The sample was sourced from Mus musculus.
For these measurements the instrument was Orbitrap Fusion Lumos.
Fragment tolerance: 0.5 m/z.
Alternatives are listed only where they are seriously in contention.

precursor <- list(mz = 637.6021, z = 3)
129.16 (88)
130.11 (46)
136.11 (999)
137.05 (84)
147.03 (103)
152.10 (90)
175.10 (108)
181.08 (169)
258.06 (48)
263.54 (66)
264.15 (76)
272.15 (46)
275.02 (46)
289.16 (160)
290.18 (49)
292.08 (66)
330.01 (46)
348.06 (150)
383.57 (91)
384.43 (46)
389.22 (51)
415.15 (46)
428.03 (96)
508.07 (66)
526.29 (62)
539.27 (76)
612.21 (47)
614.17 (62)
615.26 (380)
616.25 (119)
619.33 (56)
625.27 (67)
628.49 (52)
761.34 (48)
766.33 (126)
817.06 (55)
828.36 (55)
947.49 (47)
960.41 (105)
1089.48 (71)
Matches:
  YQLS[Phospho]IHETEDPNDNR | fairly high
Theoretical neutral mass: 1909.7844 Da | Precursor mass error: +0.1 ppm | Share of listed intensity explained: 55% | Backbone bonds with an ion: 6 of 14 | Source protein: Sodium/potassium-transporting ATPase subunit alpha-3 (Atp1a3, Q6PIC6) | Organism: Mus musculus | Order not fixed by the main ion series: Y1-Q2, L3-H6, T8-D10, P11-D13
Marked peaks: 136.11 [immonium Y] | 147.03 [b2^2+] | 175.10 [y1] | 264.15 [a2] | 272.15 [y2-17] | 275.02 [b2-17] | 289.16 [y2] | 292.08 [b2] | 615.26 [y5] | 616.25 [y5 isotope] | 761.34 [y13-98^2+] | 960.41 [y8] | 1089.48 [y9]